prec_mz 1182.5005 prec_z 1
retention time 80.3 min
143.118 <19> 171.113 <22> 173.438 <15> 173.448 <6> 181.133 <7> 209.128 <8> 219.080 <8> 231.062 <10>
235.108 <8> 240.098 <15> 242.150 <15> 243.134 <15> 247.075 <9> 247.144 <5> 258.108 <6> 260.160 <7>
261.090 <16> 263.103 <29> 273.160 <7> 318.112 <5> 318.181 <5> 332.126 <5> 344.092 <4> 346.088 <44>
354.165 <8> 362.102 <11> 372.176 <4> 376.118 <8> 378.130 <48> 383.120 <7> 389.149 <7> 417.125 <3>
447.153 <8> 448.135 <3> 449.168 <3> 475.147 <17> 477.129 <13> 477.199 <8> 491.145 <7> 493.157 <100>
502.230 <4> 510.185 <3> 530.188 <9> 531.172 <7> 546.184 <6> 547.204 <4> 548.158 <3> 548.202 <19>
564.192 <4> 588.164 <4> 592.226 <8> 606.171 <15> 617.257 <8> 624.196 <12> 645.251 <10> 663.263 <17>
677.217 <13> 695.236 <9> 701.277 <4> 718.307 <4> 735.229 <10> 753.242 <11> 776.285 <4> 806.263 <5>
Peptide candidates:
#1 AVFDDDMEQL | very likely
Elemental formula: C50H75N11O20S; Monoisotopic mass: 1181.4911 Da; Error: +1.8 ppm; Matched intensity: 15%; Bonds covered: 4 of 9; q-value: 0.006; Species: Homo sapiens; Neutral mass: 1181.493 Da
Assignments:
- 143.118: a2
- 171.113: b2
- 242.150: y2-H2O
- 260.160: y2
- 318.181: b3
- 502.230: y4-H2O
- 617.257: y5-H2O
- 645.251: b6-H2O
- 663.263: b6
- 776.285: b7-H2O

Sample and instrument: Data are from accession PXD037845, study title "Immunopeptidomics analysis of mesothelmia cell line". In terms of species, the sample is from Homo sapiens. A protease was not used on the sample before the peptides were measured. Measurements were performed with Orbitrap Fusion as the instrument.